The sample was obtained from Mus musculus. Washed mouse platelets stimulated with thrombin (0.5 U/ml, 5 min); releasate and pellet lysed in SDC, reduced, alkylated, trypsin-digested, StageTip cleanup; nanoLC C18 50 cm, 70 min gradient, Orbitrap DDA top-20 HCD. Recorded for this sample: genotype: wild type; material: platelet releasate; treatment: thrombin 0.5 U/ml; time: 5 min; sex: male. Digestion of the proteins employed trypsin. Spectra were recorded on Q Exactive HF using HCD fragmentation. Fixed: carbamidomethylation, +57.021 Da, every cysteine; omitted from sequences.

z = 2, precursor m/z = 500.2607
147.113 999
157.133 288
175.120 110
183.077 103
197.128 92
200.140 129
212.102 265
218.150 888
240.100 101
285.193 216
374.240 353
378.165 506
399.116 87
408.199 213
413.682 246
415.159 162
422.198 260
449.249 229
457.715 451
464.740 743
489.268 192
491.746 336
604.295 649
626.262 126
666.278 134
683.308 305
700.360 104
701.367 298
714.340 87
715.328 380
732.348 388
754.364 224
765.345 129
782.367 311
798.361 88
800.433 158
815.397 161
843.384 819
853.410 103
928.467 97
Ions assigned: 147.113 -> y1, 218.150 -> y2, 374.240 -> y4, 489.268 -> y5, 604.295 -> y6, 732.348 -> y7, 815.397 -> y8, 408.199 -> y8(2+), 928.467 -> y9, 464.740 -> y9(2+), 683.308 -> b7, 782.367 -> b8, 853.410 -> b9, 200.140 -> y2-H2O, 714.340 -> y7-H2O, 715.328 -> y7-NH3, 798.361 -> y8-NH3, 666.278 -> b7-NH3, 765.345 -> b8-NH3, 157.133 -> a2, 491.746 -> p-NH3(2+), 197.128 -> int. LT(-h2o), 212.102 -> int. T(-h2o)Q
Leading candidate: ALT(-h2o)QDDGVAK, good, 90%
Theoretical neutral mass: 998.5033 Da | Mass error: +3.6 ppm | Backbone bonds with an ion: 9 of 9 | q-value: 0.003 | Protein: Complement C3 (C3, P01027) | Position in protein: 399-408 | Species: Mus musculus